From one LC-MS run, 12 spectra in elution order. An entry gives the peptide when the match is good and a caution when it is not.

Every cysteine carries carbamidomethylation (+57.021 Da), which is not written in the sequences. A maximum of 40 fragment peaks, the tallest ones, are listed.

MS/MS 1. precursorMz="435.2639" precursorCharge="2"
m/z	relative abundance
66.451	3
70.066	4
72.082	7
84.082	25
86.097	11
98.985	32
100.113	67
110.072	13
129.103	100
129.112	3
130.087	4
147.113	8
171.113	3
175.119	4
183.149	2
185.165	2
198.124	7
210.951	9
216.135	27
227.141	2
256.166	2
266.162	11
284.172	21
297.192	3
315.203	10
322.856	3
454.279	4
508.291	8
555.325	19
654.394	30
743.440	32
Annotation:
y1 147.113
y2 284.172
y4 454.279
y5 555.325
y6 654.394
b2 216.135
b3 315.203
y1-H2O 129.103
y1-NH3 130.087
y2-H2O 266.162
b2-H2O 198.124
b3-H2O 297.192
imm V 72.082
imm K-NH3 84.082
imm H 110.072
Hits:
#1 SKVTAVHK	99%
Molecular formula: C38H68N12O11
Calculated mass: 868.5131 Da
Precursor mass error: +0.2 ppm
Neutral mass: 868.513 Da
Residues the ladder does not order: S1-K2, A5-V6

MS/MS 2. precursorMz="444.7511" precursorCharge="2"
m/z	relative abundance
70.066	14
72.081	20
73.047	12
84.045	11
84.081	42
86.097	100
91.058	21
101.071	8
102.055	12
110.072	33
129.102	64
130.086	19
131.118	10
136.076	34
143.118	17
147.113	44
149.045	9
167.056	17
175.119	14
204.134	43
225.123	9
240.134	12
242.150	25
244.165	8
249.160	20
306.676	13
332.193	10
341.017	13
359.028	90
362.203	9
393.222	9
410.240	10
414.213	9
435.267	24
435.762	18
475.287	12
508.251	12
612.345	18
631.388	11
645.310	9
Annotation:
y1 147.113
y3 362.203
y4 475.287
y5 612.345
y5++ 306.676
b3 414.213
y1-H2O 129.102
y1-NH3 130.086
a2 249.160
imm Q-NH3 84.045
imm K-NH3 84.081
imm L/I 86.097
imm Q 101.071
imm H 110.072
imm Y 136.076
Hits:
#1 IYHLQSK	70%
#2 anything else	30%
Neutral mass: 887.488 Da

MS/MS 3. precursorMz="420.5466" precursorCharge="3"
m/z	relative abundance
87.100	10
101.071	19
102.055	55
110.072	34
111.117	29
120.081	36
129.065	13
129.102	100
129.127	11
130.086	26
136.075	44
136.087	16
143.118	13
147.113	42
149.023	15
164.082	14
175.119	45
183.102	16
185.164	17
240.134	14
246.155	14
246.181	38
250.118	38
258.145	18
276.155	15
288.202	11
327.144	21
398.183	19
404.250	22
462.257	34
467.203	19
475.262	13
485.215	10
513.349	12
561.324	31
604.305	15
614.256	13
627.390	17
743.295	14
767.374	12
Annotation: no assignments
Hits: no reliable match
Neutral mass: 1258.618 Da

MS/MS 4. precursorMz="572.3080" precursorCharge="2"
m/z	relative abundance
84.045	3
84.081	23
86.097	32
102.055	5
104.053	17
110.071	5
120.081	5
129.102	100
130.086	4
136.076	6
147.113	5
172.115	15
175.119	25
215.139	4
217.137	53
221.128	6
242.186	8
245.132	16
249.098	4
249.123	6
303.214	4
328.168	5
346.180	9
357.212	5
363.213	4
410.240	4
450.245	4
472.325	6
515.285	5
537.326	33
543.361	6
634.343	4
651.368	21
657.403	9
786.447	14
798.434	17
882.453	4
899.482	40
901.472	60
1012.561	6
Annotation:
y1 175.119
y2 303.214
y4 537.326
y5 651.368
y6 798.434
y7 899.482
y7++ 450.245
y8 1012.561
b2 245.132
b3 346.180
y5-NH3 634.343
y7-NH3 882.453
b3-H2O 328.168
a2 217.137
int. LT 215.139
int. TF-CO 221.128
int. TF 249.123
int. PHK 363.213
imm K-NH3 84.081
imm L/I 86.097
imm M 104.053
imm H 110.071
imm F 120.081
Hits:
#1 MLTFNPHKR	99%
Molecular formula: C51H82N16O12S
Calculated mass: 1142.6019 Da
Precursor mass error: -0.4 ppm
Neutral mass: 1142.601 Da
Residues the ladder does not order: P6-H7

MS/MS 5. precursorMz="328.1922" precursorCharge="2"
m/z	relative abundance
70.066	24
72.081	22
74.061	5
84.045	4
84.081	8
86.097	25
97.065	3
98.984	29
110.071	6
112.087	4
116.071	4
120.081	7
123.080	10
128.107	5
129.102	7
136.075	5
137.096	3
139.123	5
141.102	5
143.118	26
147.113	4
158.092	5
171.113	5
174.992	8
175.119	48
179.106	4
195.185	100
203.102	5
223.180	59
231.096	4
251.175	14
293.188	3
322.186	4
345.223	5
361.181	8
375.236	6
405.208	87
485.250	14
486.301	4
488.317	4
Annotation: no assignments
Hits: unassigned
Neutral mass: 654.370 Da

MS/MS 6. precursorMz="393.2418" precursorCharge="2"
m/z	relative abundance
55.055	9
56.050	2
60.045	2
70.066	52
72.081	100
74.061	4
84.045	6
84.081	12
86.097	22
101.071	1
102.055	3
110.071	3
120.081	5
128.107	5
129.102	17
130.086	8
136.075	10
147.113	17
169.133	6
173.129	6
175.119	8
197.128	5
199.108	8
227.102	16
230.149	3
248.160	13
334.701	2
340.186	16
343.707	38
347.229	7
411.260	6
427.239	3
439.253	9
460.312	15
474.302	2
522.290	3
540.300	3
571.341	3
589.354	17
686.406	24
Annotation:
y1 147.113
y2 248.160
y3 347.229
y4 460.312
y5 589.354
y6 686.406
y6++ 343.707
b2 197.128
b4 439.253
y1-H2O 129.102
y1-NH3 130.086
y2-H2O 230.149
y5-H2O 571.341
y6-H2O++ 334.701
a2 169.133
a4 411.260
int. PE-CO 199.108
int. PE 227.102
int. PEL 340.186
int. PELVT 540.300
imm P 70.066
imm V 72.081
imm T 74.061
imm E-H2O 84.045
imm K-NH3 84.081
imm L/I 86.097
imm E 102.055
Hits:
#1 VPELVTK	95%
Molecular formula: C36H64N8O11
Calculated mass: 784.4695 Da
Precursor mass error: -0.5 ppm
Neutral mass: 784.469 Da
Residues the ladder does not order: none

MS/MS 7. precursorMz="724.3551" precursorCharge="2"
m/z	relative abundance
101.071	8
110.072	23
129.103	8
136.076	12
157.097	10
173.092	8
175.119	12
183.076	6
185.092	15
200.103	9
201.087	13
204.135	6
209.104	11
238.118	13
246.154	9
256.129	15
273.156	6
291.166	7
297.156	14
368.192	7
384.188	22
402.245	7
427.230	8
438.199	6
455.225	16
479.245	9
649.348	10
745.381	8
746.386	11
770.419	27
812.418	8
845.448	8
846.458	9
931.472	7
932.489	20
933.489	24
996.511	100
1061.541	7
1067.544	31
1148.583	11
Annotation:
y1 175.119
y2 246.154
y6 745.381
y8 931.472
b2 201.087
b2-H2O 183.076
a2 173.092
imm Q 101.071
Hits:
#1 EATSQSVEQLEAR	90%
Molecular formula: C58H98N18O25
Calculated mass: 1446.6951 Da
Precursor mass error: +0.4 ppm
Neutral mass: 1446.696 Da
Residues the ladder does not order: E1-A2, T3-Q5, S6-V7, E8-E11

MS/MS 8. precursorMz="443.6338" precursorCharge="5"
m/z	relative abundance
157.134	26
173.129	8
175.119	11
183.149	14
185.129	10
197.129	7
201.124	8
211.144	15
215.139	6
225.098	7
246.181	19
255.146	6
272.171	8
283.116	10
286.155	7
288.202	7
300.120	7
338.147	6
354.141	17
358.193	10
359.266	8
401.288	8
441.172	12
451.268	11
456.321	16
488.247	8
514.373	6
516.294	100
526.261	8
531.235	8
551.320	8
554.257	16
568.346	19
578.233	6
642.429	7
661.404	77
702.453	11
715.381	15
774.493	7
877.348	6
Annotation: no assignments
Hits: unknown
Neutral mass: 2213.133 Da

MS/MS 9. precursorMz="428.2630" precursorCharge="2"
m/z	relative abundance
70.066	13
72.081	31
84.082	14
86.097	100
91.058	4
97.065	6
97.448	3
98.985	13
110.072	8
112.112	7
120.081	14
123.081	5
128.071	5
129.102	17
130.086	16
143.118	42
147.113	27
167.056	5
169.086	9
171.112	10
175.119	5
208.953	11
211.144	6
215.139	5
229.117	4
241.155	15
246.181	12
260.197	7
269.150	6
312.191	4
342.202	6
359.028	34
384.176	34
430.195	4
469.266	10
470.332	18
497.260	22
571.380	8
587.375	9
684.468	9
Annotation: no assignments
Hits: no reliable match
Neutral mass: 854.511 Da

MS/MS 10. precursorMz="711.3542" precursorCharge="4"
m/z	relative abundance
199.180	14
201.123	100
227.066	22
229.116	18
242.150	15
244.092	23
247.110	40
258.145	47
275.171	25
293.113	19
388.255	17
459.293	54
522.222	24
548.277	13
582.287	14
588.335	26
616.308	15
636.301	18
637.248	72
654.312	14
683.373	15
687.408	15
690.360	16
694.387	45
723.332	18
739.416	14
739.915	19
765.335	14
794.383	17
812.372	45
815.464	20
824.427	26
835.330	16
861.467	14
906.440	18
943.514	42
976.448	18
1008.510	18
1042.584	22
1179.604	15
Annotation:
y2 275.171
y3 388.255
y4 459.293
y5 588.335
y6 687.408
y7 815.464
y8 943.514
y9 1042.584
y13++ 739.416
b2 229.116
y2-NH3 258.145
b6-H2O 654.312
b8-H2O 812.372
a2 201.123
int. QL 242.150
int. DQ 244.092
int. YE 293.113
y13++ M+1 739.915
Hits:
#1 EVEDKASAYEDQLQGHVQQVEALQK	90%
Molecular formula: C121H192N34O45
Calculated mass: 2841.3781 Da
Precursor mass error: +3.4 ppm
Neutral mass: 2841.388 Da
Residues the ladder does not order: E1-V2, E3-Q12, L13-H16, Q24-K25

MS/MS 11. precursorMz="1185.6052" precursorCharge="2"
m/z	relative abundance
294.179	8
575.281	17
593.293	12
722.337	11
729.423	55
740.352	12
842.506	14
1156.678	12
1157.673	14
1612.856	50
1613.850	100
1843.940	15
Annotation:
y7 729.423
y8 842.506
y12 1156.678
y16 1612.856
b7-H2O 740.352
y12 M+1 1157.673
Hits:
#1 EPLSTTEPTEEGSGILPLGSVTR	60%
#2 anything else	40%
Neutral mass: 2369.196 Da

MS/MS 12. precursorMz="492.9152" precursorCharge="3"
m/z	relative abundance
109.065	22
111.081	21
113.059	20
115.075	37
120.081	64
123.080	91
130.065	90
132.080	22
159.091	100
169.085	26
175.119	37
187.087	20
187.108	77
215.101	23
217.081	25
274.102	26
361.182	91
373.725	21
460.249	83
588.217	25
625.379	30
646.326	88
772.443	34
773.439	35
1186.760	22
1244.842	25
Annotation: no assignments
Hits: no reliable match
Neutral mass: 1475.724 Da

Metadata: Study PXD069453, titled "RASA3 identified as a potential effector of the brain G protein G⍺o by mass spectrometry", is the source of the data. Sample species: Mus musculus. Conditions of this sample: material: whole brain lysate immunoprecipitate; treatment: control IgG IP; extract: gel plug in-gel tryptic digest. The enzyme used for digestion was trypsin. Note that the instrument was Q Exactive Plus.